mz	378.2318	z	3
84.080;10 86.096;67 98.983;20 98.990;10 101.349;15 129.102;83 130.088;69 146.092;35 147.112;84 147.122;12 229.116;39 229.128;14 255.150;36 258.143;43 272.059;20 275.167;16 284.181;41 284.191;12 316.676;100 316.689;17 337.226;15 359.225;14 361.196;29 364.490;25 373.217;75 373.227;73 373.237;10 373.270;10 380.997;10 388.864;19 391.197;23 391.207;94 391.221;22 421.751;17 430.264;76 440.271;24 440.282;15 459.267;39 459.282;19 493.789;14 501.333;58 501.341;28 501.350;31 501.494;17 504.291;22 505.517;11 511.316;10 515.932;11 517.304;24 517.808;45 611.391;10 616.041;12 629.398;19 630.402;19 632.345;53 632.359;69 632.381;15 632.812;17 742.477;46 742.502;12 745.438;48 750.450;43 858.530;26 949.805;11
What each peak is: imm(K-NH3) = 84.08; imm(L/I) = 86.10; y1-H2O = 129.10; y1-NH3 = 130.09; y1 = 147.11; y2-NH3 = 258.14; y2 = 275.17; b5++ = 316.68; b6++ = 373.22; b8++ = 493.79; y4 = 501.34; b4 = 504.29; y5 = 629.40; b5 = 632.35; b6 = 745.44; b7 = 858.53
Match: RFLSQLIQK
Match confidence: 0.95
PTMs: none
Calculated monoisotopic mass: 1131.6764 Da
Mass error: -2.5 ppm
Matched intensity: 37%
Bond coverage: 5 of 8
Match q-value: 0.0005
Neutral mass: 1131.674 Da

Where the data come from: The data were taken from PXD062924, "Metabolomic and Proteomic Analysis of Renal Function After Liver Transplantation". organism=Homo sapiens. Experimental condition: run type: pooled QC; method: iterative MS/MS, 8 µl injection, HSA/immunoglobulin depleted. The proteins underwent trypsin digestion. The spectra were recorded with CID fragmentation.